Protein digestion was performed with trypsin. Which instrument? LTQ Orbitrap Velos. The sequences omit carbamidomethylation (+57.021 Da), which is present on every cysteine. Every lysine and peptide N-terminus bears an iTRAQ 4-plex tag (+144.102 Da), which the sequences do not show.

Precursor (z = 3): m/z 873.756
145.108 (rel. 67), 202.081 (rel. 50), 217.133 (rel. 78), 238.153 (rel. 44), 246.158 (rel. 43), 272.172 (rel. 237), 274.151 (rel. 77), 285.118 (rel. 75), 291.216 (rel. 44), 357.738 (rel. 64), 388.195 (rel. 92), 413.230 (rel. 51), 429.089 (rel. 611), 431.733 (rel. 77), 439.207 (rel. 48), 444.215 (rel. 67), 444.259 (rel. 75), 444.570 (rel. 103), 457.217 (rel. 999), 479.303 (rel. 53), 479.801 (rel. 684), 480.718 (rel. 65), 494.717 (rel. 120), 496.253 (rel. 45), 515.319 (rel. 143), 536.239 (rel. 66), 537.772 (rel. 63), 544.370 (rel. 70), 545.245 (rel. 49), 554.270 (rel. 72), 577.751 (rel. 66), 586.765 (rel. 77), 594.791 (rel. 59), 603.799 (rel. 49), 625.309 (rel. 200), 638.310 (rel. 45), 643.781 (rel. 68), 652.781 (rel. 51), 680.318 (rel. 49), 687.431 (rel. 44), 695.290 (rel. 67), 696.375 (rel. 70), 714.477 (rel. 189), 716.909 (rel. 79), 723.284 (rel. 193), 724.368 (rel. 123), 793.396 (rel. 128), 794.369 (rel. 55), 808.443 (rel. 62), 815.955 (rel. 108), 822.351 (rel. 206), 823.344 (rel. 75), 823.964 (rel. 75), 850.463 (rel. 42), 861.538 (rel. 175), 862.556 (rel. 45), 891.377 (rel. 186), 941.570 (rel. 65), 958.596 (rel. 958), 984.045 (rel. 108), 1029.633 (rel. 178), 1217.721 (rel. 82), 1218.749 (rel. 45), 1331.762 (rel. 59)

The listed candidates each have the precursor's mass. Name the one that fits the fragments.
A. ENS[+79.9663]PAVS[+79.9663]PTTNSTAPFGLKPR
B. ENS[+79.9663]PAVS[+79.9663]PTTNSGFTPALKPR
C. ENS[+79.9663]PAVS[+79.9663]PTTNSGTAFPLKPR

(A)
b and y ions matched: 17 for A, 10 for B and 10 for C.

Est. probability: 0.98
Peak labels: whole tag (145.108) | int(NS) (202.081) | a1+ (246.158) | y2+ (272.172) | b1+ (274.151) | y5++ (357.738) | b2+ (388.195) | b3-H3PO4+ (457.217) | y7++ (479.801) | y8++ (515.319) | y3+ (544.370) | b4-H3PO4+ (554.270) | b5-H3PO4+ (625.309) | int(PFGLK) (687.431) | a5+ (695.290) | y5+ (714.477) | y12++ (716.909) | b5+ (723.284) | b6-H3PO4+ (724.368) | y14++ (815.955) | b6+ (822.351) | b6+ 13C (823.344) | y15-H3PO4++ (850.463) | y6+ (861.538) | y6+ 13C (862.556) | b7-H3PO4+ (891.377) | y7-NH3+ (941.570) | y7+ (958.596) | y18-H3PO4++ (984.045) | y8+ (1029.633) | y10+ (1217.721) | y11+ (1331.762)